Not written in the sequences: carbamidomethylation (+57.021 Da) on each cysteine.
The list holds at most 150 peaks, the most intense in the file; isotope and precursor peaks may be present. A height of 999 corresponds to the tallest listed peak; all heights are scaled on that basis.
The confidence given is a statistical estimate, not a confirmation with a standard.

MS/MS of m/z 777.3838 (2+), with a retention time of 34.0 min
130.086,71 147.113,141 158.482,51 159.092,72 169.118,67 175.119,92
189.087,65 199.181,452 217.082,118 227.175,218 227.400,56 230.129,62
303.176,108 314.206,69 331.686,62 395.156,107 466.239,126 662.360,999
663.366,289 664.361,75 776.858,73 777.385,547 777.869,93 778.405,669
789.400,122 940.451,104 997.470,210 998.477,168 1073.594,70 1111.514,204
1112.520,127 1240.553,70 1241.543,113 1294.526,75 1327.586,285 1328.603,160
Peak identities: y1 +R (175.12), y3 +GA (303.18), y4 +Y (466.24), y6 +PV (662.36), y8 +YD (940.45), y9 +G (997.47), y10 +N (1111.51), y11 +E (1240.55), y12 +S (1327.59), b2 +LL (227.18), b3 +S (314.21), a2 (199.18), precursor++ (777.39), SE-CO internal (189.09), SE internal (217.08), y6 M+1 (663.37), y9 M+1 (998.48), y10 M+1 (1112.52)
Candidates, best first:
1) LLSENGYDPVYGAR - almost certain
Modifications: none | Elemental formula: C69H104N18O23 | Calculated monoisotopic mass: 1552.7522 Da | Precursor mass error: +0.6 ppm | Backbone bonds with an ion: 9 of 13 | From protein: Chaperone protein ClpB (clpB, P63285) | Position in protein: 802-815 | Taxon: Escherichia coli | Observed mass: 1552.753 Da

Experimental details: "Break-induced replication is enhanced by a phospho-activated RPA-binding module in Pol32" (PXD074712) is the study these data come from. Species in the dataset: Escherichia coli and Saccharomyces cerevisiae. The sample: material: recombinant Trx-Pol32 RBM (aa 248-264) fusion protein expressed in E. coli; treatment: in vitro kinase reaction with TAP-tagged Rim11. Proteins were cut into peptides with trypsin. Instrument: Orbitrap Exploris 480; fragmentation: HCD.